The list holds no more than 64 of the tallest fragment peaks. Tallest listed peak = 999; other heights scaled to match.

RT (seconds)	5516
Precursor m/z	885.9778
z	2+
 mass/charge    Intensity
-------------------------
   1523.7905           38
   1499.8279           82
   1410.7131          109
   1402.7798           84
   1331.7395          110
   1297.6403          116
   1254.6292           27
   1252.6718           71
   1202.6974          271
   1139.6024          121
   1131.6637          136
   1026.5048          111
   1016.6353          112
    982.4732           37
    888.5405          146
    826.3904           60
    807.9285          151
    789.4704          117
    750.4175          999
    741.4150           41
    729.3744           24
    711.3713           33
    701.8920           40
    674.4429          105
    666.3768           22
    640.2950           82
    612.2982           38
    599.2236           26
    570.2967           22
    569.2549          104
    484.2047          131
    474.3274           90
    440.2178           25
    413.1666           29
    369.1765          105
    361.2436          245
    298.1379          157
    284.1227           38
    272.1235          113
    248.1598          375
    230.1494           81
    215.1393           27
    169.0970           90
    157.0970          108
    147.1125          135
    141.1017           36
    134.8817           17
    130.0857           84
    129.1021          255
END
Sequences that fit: {"GVDPAEADKVDSLILTK": "99%"}
Elemental formula: C77H131N19O28; Bond coverage: 14 of 16; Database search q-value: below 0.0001; Protein match: Peptidase M16C associated domain-containing protein (CHLRE_01g020918v5, A0A2K3E651); Residues: 450-466; Species: Chlamydomonas reinhardtii; Precursor neutral mass: 1769.941 Da; Order not fixed by the main ion series: G1-V2, S12-L13
Peak identities: a2 at 129.1021, y1-NH3 at 130.0857, int(PA-CO) at 141.1017, y1 at 147.1125, b2 at 157.0970, int(PA) at 169.0970, int(LT) at 215.1393, y2-H2O at 230.1494, y2 at 248.1598, b3 at 272.1235, int(DPA) at 284.1227, int(PAE) at 298.1379, y3 at 361.2436, b4 at 369.1765, int(DPAE) at 413.1666, b5 at 440.2178, y4 at 474.3274, int(PAEAD) at 484.2047, b6 at 569.2549, a7 at 612.2982, b7 at 640.2950, y12^2 at 666.3768, y6 at 674.4429, y13^2 at 701.8920, y14-H2O^2 at 741.4150, y14^2 at 750.4175, y7 at 789.4704, y15^2 at 807.9285, y8 at 888.5405, b10 at 982.4732, y9 at 1016.6353, y10 at 1131.6637, y11 at 1202.6974, y12 at 1331.7395, y13 at 1402.7798, b14 at 1410.7131, y14 at 1499.8279, b15 at 1523.7905

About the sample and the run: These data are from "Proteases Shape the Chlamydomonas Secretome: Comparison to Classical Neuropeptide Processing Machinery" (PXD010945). The sample analysed here came from Chlamydomonas reinhardtii. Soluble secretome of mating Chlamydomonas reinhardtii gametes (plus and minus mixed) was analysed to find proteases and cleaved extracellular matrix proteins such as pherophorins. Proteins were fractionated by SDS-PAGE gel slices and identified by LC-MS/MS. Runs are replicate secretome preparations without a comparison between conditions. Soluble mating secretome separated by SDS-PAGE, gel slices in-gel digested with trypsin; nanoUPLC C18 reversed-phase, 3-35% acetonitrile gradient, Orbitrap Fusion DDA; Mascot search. Sample details: material: soluble secretome of mating gametes; extract: SDS-PAGE gel slice, tryptic digest. enzyme=trypsin. Spectra were acquired on Orbitrap Fusion.